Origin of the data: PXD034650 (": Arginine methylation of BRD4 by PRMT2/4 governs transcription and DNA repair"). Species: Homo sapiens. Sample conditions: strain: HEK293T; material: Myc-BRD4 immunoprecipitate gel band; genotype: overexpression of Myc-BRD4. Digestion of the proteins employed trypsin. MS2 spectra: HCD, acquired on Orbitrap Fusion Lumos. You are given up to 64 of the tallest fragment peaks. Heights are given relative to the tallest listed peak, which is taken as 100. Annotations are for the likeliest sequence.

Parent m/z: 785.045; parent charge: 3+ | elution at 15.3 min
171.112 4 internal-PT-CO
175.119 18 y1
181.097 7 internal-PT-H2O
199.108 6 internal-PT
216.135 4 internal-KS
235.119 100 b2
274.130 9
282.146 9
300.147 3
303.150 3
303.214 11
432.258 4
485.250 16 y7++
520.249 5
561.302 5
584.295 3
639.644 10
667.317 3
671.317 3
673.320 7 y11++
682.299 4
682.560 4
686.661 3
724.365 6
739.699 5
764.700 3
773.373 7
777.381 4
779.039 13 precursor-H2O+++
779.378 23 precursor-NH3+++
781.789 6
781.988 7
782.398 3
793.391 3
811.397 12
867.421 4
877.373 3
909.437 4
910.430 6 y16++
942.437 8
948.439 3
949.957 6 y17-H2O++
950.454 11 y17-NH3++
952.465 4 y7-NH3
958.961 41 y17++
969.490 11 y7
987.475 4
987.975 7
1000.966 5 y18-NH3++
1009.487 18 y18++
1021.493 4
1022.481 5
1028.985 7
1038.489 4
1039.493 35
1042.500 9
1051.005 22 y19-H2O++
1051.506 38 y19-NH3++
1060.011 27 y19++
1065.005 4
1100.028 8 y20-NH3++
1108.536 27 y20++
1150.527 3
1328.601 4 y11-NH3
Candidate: HPTTPSSTAKSSSDSFEQFRR 90%
Modifications: none; Elemental formula: C99H153N31O36; Calculated mass: 2352.1095 Da; Bonds covered: 8 of 20; Source protein: Bromodomain-containing protein 4 (BRD4, O60885); Location: 1209-1229